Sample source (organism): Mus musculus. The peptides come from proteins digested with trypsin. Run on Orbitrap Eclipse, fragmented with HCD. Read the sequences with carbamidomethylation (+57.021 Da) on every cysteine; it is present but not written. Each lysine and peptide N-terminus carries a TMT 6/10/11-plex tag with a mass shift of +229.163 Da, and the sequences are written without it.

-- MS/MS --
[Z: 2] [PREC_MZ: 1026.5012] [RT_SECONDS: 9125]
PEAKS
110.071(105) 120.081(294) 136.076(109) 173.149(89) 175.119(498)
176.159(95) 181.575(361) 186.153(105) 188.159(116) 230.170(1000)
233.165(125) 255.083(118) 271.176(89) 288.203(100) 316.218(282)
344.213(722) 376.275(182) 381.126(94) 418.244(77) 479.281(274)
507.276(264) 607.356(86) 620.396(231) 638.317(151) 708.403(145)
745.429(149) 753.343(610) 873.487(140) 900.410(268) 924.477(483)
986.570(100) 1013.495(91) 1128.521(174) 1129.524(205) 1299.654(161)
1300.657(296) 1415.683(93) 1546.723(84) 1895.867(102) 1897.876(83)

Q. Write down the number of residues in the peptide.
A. A total of 15 residues.

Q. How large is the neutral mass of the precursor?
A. That works out to 2050.988 Da: (m/z − 1.00728) × 2.

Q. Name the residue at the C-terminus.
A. R, arginine.

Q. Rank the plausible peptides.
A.
  NYMDFLDSETATFIR: firm

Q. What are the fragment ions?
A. 175.119 = y1, 288.203 = y2, 607.356 = y5, 708.403 = y6, 924.477 = y8, 1299.654 = y11, 344.213 = b1, 507.276 = b2, 638.317 = b3, 753.343 = b4, 900.410 = b5, 1013.495 = b6, 1128.521 = b7, 271.176 = y2-NH3, 418.244 = y3-NH3, 316.218 = a1, 479.281 = a2, 120.081 = imm. F, 136.076 = imm. Y, 230.170 = cleaved tag, 1129.524 = b7 iso1

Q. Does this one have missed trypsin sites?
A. No site was missed.

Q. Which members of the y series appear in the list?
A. y1, y2, y5, y6, y8 and y11.